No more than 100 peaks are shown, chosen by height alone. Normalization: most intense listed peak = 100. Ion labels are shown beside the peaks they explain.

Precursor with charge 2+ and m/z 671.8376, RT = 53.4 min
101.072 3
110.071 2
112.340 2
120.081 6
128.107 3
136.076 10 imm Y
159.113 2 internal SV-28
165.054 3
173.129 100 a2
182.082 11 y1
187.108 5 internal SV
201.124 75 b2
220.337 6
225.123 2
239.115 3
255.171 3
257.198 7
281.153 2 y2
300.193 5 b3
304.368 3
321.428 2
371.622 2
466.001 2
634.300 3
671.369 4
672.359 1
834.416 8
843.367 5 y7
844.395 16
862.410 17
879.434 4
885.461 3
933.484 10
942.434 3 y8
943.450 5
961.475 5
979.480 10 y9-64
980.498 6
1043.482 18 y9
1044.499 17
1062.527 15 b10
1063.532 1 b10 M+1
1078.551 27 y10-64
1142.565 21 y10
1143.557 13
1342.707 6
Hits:
1. TVVTVRDGM[Oxidation]SVY: very strong
Modifications: oxidation on M9; Share of listed intensity explained: 65%; Bond coverage: 6 of 11; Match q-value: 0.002; Source protein: Serine/threonine-protein kinase A-Raf (ARAF, P10398); Species: Homo sapiens; Precursor neutral mass: 1341.661 Da; Residues whose order the peaks leave open: T1-V2, R6-S10

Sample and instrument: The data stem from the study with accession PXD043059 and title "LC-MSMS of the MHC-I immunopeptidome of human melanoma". The sample was obtained from Homo sapiens. Sample conditions: extract: MHC class I immunoprecipitated peptides. The peptides went into the measurement without being digested by a protease. Instrument: orbitrap.